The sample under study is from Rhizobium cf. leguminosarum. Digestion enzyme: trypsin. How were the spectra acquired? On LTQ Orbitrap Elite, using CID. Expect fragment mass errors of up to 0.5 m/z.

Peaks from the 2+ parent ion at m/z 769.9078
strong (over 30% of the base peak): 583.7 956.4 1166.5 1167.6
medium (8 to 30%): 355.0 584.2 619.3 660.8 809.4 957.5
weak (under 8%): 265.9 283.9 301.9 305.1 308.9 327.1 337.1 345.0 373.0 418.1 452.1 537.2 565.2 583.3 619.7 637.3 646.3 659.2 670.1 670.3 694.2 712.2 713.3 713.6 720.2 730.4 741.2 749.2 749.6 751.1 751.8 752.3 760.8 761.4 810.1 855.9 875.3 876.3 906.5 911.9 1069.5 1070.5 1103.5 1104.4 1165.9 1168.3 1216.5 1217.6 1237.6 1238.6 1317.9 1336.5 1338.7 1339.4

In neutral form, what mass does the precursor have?
(m/z − 1.00728) × 2 = 1537.801 Da.

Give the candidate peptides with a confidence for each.
EATAPIFYDILTGK (99%)

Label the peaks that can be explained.
305.1 y3, 418.1 y4, 646.3 y6, 809.4 y7, 956.4 y8, 1069.5 y9, 1166.5 y10, 583.7 y10++, 1237.6 y11, 619.3 y11++, 1338.7 y12, 373.0 b4, 583.3 b6, 730.4 b7, 660.8 y12-H2O++, 355.0 b4-H2O, 452.1 b5-H2O, 565.2 b6-H2O, 712.2 b7-H2O, 875.3 b8-H2O, 1103.5 b10-H2O, 1216.5 b11-H2O, 345.0 a4, 713.3 b7-H2O isotope, 957.5 y8 isotope, 1104.4 b10-H2O isotope, 1167.6 y10 isotope, 1217.6 b11-H2O isotope, 1238.6 y11 isotope

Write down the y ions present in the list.
y3, y4, y6, y7, y8, y9, y10, y11 and y12.